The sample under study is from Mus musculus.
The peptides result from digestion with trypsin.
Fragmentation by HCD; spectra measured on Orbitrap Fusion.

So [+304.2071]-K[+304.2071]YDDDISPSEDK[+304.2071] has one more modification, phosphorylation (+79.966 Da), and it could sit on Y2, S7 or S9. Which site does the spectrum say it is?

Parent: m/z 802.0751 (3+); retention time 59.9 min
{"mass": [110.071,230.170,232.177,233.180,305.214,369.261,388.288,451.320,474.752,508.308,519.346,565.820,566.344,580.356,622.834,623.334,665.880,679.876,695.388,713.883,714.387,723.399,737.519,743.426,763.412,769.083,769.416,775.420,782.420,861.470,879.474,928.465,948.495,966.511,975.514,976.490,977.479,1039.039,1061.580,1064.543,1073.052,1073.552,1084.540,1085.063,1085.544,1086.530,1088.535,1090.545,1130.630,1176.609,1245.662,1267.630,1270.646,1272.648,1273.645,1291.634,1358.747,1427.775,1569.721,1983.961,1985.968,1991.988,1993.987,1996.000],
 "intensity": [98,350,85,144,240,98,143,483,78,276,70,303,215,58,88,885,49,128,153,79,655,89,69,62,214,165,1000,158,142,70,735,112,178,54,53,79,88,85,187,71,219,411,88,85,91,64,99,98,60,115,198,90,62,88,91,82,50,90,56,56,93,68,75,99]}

site: S7 | peptide: [+304.2071]-K[+304.2071]YDDDIS[+79.9663]PSEDK[+304.2071]. The signal assigned to y4 at 782.420 and y5 at 879.474 is compatible with S7 and not with S9. The ion evidence from b3++ at 508.308, b4++ at 565.820 and b5++ at 623.334 matches a modified S7 and not a modification on Y2.

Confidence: 99%
Interpreted peaks: 769.416 p-H3PO4+++; 623.334 b5++; 879.474 y5; 714.387 b7-H3PO4++; 451.320 y1; 565.820 b4++; 508.308 b3++; 305.214 cleaved tag; 566.344 y2; 1245.662 b5; 1061.580 y7-H3PO4; 948.495 y6-H3PO4; 695.388 y3; 782.420 y4; 679.876 b6++; 1176.609 y8-H3PO4; 928.465 b11-H3PO4++; 369.261 b1++; 1427.775 b7-H3PO4; 1291.634 y9-H3PO4; 474.752 y6-H3PO4++; 861.470 y5-H2O; 737.519 b1; 1130.630 b4; 1569.721 y11-H3PO4; 1358.747 b6